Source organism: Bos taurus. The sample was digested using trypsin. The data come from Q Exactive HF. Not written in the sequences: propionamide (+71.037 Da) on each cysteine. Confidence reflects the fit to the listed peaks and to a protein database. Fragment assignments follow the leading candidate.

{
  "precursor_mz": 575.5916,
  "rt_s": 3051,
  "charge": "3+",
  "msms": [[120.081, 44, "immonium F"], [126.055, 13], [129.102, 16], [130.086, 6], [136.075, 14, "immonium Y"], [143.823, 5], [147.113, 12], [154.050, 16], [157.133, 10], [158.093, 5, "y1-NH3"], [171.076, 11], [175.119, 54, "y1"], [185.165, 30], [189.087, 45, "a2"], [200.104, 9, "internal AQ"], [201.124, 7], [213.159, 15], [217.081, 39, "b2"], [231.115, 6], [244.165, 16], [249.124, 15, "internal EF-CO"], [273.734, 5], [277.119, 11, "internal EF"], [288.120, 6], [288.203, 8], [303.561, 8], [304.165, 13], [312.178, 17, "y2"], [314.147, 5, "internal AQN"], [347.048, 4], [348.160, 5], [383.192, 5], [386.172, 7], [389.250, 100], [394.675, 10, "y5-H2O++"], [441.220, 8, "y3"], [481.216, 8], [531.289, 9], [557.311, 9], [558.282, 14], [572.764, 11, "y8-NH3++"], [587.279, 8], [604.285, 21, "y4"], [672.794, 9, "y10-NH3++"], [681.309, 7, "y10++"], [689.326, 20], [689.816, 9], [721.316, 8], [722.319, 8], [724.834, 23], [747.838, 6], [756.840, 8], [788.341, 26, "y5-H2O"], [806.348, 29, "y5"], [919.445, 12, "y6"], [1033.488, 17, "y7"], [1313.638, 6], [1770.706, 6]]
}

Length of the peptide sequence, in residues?
The peptide has 13 residues.

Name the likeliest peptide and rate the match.
SEFEAQNIW[Oxidation]YEHR
Conf.: 90%

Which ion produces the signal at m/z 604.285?
Peak at m/z 604.285, assigned y4: the last 4 residues (YEHR), charge 1+.

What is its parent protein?
Isocitrate dehydrogenase [NADP] cytoplasmic (IDH1, Q9XSG3), residues 237 to 249.